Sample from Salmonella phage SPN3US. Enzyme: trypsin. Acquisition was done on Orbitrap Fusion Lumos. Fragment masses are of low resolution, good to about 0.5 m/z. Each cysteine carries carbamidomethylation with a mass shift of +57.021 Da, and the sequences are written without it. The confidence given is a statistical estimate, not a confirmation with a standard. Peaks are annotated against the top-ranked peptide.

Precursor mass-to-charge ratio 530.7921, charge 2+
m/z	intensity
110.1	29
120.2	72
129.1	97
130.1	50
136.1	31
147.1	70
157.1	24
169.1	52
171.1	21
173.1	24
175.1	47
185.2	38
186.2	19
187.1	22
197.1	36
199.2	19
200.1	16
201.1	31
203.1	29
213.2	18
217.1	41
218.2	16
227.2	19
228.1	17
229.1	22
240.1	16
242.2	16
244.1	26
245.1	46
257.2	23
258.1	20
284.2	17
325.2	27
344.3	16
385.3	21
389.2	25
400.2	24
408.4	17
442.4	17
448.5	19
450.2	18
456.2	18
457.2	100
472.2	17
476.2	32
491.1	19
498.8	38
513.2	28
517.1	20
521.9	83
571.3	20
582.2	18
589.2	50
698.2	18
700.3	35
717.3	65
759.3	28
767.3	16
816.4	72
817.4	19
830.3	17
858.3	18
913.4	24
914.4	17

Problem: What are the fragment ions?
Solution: 457.2 (y9^2+); 129.1 (y1-H2O); 521.9 (precursor-H2O^2+); 816.4 (y8); 147.1 (y1); 717.3 (y7); 589.2 (y6); 245.1 (b2); 217.1 (a2); 476.2 (y5); 389.2 (y4); 913.4 (y9); 817.4 (y8 isotope); 472.2 (b4); 344.3 (b3)

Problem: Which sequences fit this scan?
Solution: FPVQLSGGQK
Confidence: 99%